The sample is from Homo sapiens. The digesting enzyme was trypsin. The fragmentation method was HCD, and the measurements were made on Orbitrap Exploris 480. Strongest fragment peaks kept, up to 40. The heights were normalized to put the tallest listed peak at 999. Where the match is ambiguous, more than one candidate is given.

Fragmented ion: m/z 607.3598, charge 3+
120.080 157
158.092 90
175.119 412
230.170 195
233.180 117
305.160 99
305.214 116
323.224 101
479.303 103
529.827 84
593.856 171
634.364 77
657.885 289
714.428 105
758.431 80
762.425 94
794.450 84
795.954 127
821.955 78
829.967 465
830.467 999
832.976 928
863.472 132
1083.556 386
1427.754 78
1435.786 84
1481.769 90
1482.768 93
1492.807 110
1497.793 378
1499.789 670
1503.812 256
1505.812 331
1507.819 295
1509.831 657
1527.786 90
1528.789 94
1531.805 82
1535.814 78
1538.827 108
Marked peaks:
175.119  y1
634.364  y5
762.425  y6
863.472  y7
1083.556  y9
479.303  b3^2
529.827  b4^2
593.856  b5^2
657.885  b6^2
714.428  b7^2
158.092  y1-17
305.160  y2-17
120.080  Imm-F
305.214  intact tag
Peptide candidates: {"(tmtpro)-K(tmtpro)GYTQQLAFR": 0.99}
Modifications: a TMTpro tag on the N-terminus and a TMTpro tag on K1; Molecular formula: C71[13C]14H136N18[15N]4O21; Bond coverage: 7 of 9; Measured neutral mass: 1819.058 Da; Stretches of unproven order: G2-Y3, A8-F9